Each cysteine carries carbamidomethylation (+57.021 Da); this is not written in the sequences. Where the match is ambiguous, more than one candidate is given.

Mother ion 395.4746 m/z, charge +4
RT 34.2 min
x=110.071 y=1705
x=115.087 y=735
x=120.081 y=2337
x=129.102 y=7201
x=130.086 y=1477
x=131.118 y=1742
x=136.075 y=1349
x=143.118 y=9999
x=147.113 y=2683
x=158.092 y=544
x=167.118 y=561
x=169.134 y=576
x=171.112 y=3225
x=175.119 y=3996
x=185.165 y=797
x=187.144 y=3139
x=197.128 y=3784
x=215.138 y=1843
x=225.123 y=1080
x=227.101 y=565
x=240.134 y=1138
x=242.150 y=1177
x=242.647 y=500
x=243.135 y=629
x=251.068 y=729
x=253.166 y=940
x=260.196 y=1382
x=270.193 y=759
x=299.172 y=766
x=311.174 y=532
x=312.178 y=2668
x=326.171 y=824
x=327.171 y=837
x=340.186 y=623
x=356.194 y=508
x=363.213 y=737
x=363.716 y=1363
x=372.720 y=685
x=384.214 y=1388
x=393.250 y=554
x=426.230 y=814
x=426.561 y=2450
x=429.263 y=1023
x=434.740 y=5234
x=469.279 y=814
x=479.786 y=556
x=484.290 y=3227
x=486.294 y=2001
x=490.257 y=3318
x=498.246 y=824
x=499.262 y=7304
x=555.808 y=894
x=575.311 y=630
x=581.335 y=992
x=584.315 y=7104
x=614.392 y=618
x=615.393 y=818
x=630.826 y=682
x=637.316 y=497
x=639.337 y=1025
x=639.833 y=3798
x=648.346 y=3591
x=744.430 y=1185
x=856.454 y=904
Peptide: AVIQGLETLRGEHR - confident
PTMs: none
Monoisotopic mass: 1577.8638 Da
Precursor error: +3.5 ppm
Intensity explained: 61%
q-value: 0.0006
Precursor neutral mass: 1577.869 Da
Stretches of unproven order: A1-V2, L9-R10, G11-E12
Peak labels: 175.119 [y1 +R] | 312.178 [y2 +H] | 498.246 [y4 +GE] | 384.214 [y6²⁺ +LR] | 434.740 [y7²⁺ +T] | 499.262 [y8²⁺ +E] | 555.808 [y9²⁺ +L] | 584.315 [y10²⁺ +G] | 648.346 [y11²⁺ +Q] | 171.112 [b2 +AV] | 469.279 [b5 +IQG] | 158.092 [y1-NH3] | 637.316 [y5-NH3] | 426.230 [y7-NH3²⁺] | 490.257 [y8-H2O²⁺] | 575.311 [y10-H2O²⁺] | 639.337 [y11-H2O²⁺] | 639.833 [y11-NH3²⁺] | 143.118 [a2] | 187.144 [internal-TL-CO] | 197.128 [internal-TL-H2O] | 215.138 [internal-TL] | 225.123 [internal-LE-H2O] | 242.150 [internal-IQ] | 243.135 [internal-LE] | 270.193 [internal-LR] | 299.172 [internal-IQG] | 110.071 [H immonium]

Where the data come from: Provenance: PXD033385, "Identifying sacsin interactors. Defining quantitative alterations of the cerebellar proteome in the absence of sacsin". The study covers Homo sapiens and Mus musculus. Experimental condition: strain: C57BL/6; material: cerebellum; genotype: wild type; extract: whole tissue lysate (8 M urea); method: Orbitrap Exploris 480. Proteins were proteolysed with trypsin. Frag. method: HCD.